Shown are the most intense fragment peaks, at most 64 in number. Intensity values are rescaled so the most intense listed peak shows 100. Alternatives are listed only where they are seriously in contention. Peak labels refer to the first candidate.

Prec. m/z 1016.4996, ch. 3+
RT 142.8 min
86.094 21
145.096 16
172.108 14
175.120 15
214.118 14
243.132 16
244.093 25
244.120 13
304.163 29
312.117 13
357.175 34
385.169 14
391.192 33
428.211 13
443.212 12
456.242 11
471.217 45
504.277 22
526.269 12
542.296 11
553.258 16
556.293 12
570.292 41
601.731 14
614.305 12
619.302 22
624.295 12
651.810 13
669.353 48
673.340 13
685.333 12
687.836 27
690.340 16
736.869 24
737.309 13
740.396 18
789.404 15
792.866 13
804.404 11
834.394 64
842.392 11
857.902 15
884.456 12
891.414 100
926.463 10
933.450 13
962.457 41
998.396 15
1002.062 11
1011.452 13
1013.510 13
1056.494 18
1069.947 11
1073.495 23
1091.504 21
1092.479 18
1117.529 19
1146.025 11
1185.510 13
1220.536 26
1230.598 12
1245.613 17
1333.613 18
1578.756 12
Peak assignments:
  175.120 y1
  304.163 y2
  391.192 y3
  504.277 y4
  619.302 y5
  690.340 y6
  834.394 y8
  891.414 y9
  962.457 y10
  1091.504 y11
  1220.536 y12
  1333.613 y13
  244.093 b2
  357.175 b3
  471.217 b4
  570.292 b5
  669.353 b6
  740.396 b7
  926.463 b9
  1245.613 b12
  1073.495 y11-H2O
  1146.025 y23-NH3^2+
  1230.598 y25-H2O^2+
  553.258 b5-NH3
  1056.494 b10-NH3
  542.296 a5
  214.118 int(NV)
  243.132 int(EL)
  443.212 int(IEEA)
  456.242 int(ELNV)
  86.094 immonium L/I
First choice: NELNVVADAFTAGAVELIEEAGGSADLSER
How sure: firm
Not ruled out: none
Chemical formula: C129H207N35O50
Precursor mass error: +1.3 ppm
Intensity explained: 64%
Cleavages seen: 20 of 29
Source protein: Large ribosomal subunit protein uL15 (rplO, I3R7N7)
Protein's organism: Haloferax mediterranei

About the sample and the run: Biological source: Haloferax mediterranei ATCC 33500. Sample details: strain: R-4 (ATCC 33500); material: membrane fraction (detergent micelles); genotype: wild type; treatment: anaerobic with 50 mM nitrate (denitrifying); time: 6 days anaerobic incubation; medium: 20% salt water with 0.5% yeast extract; extract: Triton X-100 solubilised membrane proteins; method: reversed-phase peptide LC, positive ESI QTOF, Auto MS/MS. Digested with trypsin. Which fragmentation method? CID.